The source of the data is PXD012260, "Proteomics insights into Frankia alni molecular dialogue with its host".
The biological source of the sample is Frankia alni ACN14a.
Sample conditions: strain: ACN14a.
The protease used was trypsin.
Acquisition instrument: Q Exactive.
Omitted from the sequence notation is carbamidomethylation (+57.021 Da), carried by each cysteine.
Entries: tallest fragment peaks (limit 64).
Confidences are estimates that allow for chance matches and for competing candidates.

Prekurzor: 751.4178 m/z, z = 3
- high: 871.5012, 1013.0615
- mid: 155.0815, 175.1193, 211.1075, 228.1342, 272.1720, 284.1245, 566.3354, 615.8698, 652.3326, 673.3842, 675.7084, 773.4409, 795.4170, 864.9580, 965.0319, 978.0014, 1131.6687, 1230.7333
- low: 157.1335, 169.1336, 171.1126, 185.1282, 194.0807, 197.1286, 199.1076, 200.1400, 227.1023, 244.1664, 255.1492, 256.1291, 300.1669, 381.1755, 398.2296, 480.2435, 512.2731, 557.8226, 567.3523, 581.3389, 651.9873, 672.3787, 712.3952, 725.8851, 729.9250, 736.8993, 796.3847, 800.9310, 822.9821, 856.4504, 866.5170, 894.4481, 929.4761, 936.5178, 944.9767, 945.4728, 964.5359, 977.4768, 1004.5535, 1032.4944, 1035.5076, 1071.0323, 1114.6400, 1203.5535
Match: VQPGEPVSLDVPPAPVLERPR (prob. 99%)
Mods: none; Elemental formula: C101H166N28O30; Theoretical neutral mass: 2251.2325 Da; Bonds covered: 12 of 20; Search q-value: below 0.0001; From protein: Glycosyl transferase (FRAAL6633, Q0RBD0); Precursor neutral mass: 2251.232 Da; Order taken from the database: V1-Q2, G4-E5, P12-A14, P15-R19
Ion assignments:
internal-PG	155.0815
internal-PV-28	169.1336
y1	175.1193
internal-PV	197.1286
internal-EP-28	199.1076
a2	200.1400
b2-17	211.1075
internal-EP	227.1023
b2	228.1342
y2	272.1720
internal-PGE	284.1245
internal-PGEP	381.1755
internal-PGEPV	480.2435
internal-PVSLD	512.2731
y10-17^2	557.8226
y10^2	566.3354
y11^2	615.8698
y12^2	673.3842
y19^3	675.7084
y13^2	729.9250
y14^2	773.4409
y15^2	822.9821
y7	866.5170
y16^2	871.5012
y18^2	964.5359
y18^2 iso1	965.0319
y19-17^2	1004.5535
y19^2	1013.0615
y10-17	1114.6400
y10	1131.6687
y11	1230.7333